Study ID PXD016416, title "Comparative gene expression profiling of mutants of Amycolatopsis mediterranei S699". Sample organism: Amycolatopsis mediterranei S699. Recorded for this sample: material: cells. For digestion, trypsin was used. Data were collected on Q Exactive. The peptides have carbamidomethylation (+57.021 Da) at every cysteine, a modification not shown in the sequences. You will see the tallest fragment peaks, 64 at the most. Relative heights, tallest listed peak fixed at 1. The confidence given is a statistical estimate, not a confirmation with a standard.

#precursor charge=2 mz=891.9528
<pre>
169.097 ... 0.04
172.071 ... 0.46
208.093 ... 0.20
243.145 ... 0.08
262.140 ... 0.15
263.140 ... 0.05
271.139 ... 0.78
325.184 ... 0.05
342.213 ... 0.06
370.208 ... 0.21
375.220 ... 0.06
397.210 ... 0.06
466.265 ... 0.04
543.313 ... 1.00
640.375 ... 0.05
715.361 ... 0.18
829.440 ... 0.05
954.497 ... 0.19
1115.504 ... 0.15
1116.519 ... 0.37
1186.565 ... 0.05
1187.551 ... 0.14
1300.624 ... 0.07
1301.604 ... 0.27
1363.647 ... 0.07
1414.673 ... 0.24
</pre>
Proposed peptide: GNVVLNAGDDIGDPAIDK
Chance of being right: 0.90
Mods: none | Formula: C75H123N21O29 | Theoretical neutral mass: 1781.8796 Da | Mass error: +6.4 ppm | Matched intensity: 65% | Backbone bonds with an ion: 9 of 17 | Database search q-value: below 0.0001 | Precursor neutral mass: 1781.891 Da | Residues the ladder does not order: G1-N2, L5-N6, G8-I11, G12-D13, P14-A15, D17-K18
Annotated peaks:
y2 +DK: 262.140
y3 +I: 375.220
y5 +PA: 543.313
y7 +GD: 715.361
y11: 1115.504
y12 +A: 1186.565
b2 +GN: 172.071
b3 +V: 271.139
b4 +V: 370.208
b5-NH3: 466.265
a3: 243.145
a4: 342.213
int(PA): 169.097
int(DPAI): 397.210